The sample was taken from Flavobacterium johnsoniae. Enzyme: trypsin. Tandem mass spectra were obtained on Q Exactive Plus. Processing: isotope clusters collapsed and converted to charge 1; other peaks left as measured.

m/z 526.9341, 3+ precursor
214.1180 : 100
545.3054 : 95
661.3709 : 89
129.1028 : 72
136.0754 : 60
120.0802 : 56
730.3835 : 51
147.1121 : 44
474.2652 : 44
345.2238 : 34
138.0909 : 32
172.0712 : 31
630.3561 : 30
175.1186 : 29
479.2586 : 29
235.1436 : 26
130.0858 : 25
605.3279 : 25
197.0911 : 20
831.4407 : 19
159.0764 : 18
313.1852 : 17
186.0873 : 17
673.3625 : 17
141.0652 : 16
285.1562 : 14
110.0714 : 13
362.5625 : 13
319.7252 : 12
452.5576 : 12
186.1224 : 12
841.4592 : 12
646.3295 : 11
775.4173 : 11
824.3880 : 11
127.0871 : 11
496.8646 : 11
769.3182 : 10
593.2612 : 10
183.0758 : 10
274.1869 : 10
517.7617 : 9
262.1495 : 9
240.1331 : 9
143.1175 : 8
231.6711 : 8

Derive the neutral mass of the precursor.
Take the m/z, subtract 1.00728, multiply what remains by 3, and you get 1577.780 Da.

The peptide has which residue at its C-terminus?
Arginine, i.e. R.

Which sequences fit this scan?
VNVYGGGTTGQAEAVR
Match probability: 99%

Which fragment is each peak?
ion	m/z
b2	214.1180
y5	545.3054
imm. Y	136.0754
y7	730.3835
y4	474.2652
y3	345.2238
internal GGG	172.0712
y1	175.1186
b2-17	197.0911
internal GT	159.0764
b3	313.1852
internal GQ	186.0873
y6	673.3625
internal GT-18	141.0652
a2	186.1224
y2	274.1869

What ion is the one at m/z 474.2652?
The peak at m/z 474.2652 comes from y4, that is, the last 4 residues (EAVR), charge 1+.

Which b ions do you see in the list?
b2 and b3.

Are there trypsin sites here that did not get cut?
Missed cleavages: none.